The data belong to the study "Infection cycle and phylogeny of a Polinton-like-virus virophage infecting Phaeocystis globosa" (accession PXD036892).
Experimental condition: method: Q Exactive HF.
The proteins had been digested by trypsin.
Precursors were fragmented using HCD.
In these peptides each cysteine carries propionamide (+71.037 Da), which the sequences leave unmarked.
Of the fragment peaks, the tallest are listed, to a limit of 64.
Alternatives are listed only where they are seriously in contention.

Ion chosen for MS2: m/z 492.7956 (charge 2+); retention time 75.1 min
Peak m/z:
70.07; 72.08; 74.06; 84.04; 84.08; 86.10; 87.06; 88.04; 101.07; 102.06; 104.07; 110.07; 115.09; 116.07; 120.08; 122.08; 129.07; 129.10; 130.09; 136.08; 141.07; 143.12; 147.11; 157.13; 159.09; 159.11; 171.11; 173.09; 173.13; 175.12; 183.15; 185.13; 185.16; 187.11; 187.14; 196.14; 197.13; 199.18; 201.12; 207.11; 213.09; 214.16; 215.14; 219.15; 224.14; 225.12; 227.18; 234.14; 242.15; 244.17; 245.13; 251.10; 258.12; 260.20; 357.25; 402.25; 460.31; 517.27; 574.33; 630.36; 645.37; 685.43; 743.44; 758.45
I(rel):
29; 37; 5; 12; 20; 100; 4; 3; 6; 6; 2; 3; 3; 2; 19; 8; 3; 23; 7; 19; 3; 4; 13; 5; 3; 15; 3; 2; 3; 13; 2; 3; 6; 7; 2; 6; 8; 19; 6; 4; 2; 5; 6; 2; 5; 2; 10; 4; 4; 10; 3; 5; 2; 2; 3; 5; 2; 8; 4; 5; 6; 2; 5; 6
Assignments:
imm L/I: 86.10
y_1: 175.12
imm Q-NH3: 84.04
y_4: 517.27
a_1: 101.07
y_3: 402.25
y_5: 630.36
a_2: 214.16
y_6: 743.44
b_2-H2O: 224.14
imm N: 87.06
b_2: 242.15
imm D: 88.04
b_2-NH3: 225.12
First choice: QLLLDINR
Estimated probability: 99%
Mods: none
Share of listed intensity explained: 32%
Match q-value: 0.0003
Order taken from the database: Q1-L2, I6-N7